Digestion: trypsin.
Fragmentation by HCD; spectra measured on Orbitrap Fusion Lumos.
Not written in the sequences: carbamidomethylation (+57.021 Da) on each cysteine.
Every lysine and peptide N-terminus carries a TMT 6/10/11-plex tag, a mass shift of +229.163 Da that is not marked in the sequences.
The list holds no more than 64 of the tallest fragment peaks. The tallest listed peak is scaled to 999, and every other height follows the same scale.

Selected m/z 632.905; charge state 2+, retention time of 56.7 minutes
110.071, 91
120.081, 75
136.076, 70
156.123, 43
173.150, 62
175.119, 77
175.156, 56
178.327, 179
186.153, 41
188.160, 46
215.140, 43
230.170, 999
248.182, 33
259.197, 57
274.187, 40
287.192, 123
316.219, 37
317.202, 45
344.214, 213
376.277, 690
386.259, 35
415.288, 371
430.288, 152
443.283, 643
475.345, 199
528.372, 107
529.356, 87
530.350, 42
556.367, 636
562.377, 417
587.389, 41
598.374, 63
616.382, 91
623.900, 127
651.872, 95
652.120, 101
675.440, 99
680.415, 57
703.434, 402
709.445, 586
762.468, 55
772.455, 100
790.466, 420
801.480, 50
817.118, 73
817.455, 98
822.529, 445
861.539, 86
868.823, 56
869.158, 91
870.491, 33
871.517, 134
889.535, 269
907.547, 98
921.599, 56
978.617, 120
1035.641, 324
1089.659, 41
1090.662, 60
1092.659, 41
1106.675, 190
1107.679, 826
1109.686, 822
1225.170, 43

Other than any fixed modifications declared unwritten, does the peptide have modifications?
None.

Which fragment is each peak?
376.277 [y(1)], 475.345 [y(2)], 562.377 [y(3)], 709.445 [y(4)], 822.529 [y(5)], 921.599 [y(6)], 978.617 [y(7)], 287.192 [b(1)], 344.214 [b(2)], 443.283 [b(3)], 556.367 [b(4)], 703.434 [b(5)], 790.466 [b(6)], 889.535 [b(7)], 772.455 [b(6)-H2O], 871.517 [b(7)-H2O], 259.197 [a(1)], 316.219 [a(2)], 415.288 [a(3)], 528.372 [a(4)], 675.440 [a(5)], 762.468 [a(6)], 861.539 [a(7)], 623.900 [parent-H2O 2+], 120.081 [immonium F], 230.170 [intact tag]

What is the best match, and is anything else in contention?
GGVIFSVK
Reliability: 0.99

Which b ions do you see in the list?
b1, b2, b3, b4, b5, b6 and b7.